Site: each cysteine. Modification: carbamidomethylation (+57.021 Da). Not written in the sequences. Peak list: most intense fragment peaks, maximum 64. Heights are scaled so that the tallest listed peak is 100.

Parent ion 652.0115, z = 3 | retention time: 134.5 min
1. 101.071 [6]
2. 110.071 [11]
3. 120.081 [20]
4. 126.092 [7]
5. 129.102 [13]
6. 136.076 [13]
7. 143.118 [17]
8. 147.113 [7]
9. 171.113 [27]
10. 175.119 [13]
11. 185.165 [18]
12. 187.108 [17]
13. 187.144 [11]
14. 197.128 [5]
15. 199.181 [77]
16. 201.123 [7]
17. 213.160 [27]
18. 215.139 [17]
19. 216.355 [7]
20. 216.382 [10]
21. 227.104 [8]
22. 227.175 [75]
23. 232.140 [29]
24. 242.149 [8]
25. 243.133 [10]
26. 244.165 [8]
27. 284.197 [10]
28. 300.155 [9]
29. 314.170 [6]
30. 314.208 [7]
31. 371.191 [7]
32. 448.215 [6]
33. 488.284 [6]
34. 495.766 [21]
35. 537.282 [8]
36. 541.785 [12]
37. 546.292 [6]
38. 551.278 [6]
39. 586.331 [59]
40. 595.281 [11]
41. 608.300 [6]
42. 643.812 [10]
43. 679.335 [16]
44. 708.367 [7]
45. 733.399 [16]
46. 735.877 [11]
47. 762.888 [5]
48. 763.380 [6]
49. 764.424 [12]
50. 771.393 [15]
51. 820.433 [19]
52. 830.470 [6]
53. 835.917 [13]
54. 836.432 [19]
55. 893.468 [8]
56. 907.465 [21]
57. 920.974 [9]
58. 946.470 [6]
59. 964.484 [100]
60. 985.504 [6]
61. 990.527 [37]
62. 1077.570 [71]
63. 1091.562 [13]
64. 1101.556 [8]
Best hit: LGLEALAANHQQLFTDGR
Est. probability: 99%
Elemental formula: C85H136N26O27
Backbone bonds with an ion: 16 of 17
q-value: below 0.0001
Protein match: Tyrosine--tRNA ligase, mitochondrial (YARS2, Q9Y2Z4)
Protein positions: 146-163
Ions assigned: 175.119 -> y1 +R, 232.140 -> y2 +G, 448.215 -> y4 +TD, 595.281 -> y5 +F, 708.367 -> y6 +L, 836.432 -> y7 +Q, 964.484 -> y8 +Q, 1101.556 -> y9 +H, 551.278 -> y9^2, 608.300 -> y10^2 +N, 643.812 -> y11^2 +A, 679.335 -> y12^2 +A, 735.877 -> y13^2 +L, 771.393 -> y14^2 +A, 835.917 -> y15^2 +E, 920.974 -> y17^2 +GL, 171.113 -> b2 +LG, 284.197 -> b3 +L, 990.527 -> b10, 495.766 -> b10^2, 946.470 -> y8-18, 762.888 -> y14-17^2, 143.118 -> a2, 215.139 -> int LE-28, 242.149 -> int QL, 243.133 -> int LE, 300.155 -> int GLE, 314.170 -> int LEA, 371.191 -> int GLEA, 101.071 -> Imm-Q, 110.071 -> Imm-H, 120.081 -> Imm-F
Probable second peptide in the scan: ILIGSSFPLSGGR (2+, m/z 652.37): 227.175 -> b2, 586.331 -> y6, 733.399 -> y7, 820.433 -> y8, 907.465 -> y9, 1077.570 -> y11

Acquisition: The sample material stems from Homo sapiens. Experimental condition: material: brain tissue; clinical group: idiopathic Parkinson's disease. enzyme=trypsin. Data were collected with HCD fragmentation on Q Exactive HF.